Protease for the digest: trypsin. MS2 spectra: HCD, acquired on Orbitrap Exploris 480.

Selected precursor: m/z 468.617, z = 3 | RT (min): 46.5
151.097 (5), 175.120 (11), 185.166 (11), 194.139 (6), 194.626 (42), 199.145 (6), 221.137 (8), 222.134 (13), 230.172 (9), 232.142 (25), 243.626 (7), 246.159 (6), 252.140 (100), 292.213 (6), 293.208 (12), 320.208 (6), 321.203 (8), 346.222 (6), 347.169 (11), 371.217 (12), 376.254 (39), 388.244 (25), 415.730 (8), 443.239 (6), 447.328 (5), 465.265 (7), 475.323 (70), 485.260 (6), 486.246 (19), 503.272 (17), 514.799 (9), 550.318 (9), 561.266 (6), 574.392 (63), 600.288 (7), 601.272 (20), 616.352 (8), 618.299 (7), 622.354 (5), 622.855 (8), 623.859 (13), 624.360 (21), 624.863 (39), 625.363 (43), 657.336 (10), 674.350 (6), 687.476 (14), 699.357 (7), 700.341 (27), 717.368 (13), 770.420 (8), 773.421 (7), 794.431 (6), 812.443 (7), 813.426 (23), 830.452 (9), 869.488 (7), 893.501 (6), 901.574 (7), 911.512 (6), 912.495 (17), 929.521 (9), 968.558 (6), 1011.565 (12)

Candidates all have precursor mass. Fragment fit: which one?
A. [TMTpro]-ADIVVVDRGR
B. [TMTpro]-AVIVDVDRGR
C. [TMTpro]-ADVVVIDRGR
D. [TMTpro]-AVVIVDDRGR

Candidate D.

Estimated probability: 99%
Peak labels:
y1: 175.120
y3++: 194.626
internal-VV: 199.145
y2: 232.142
y4-NH3++: 243.626
y4++: 252.140
y3-NH3: 371.217
b1: 376.254
y3: 388.244
y7++: 415.730
a2: 447.328
y8++: 465.265
b2: 475.323
y4-H2O: 485.260
y4-NH3: 486.246
y4: 503.272
y9++: 514.799
b3: 574.392
y5-H2O: 600.288
y5-NH3: 601.272
y5: 618.299
b4: 687.476
y6-H2O: 699.357
y6-NH3: 700.341
y6: 717.368
y7-H2O: 812.443
y7-NH3: 813.426
y7: 830.452
b6: 901.574
y8-H2O: 911.512
y8-NH3: 912.495
y8: 929.521
y9-NH3: 1011.565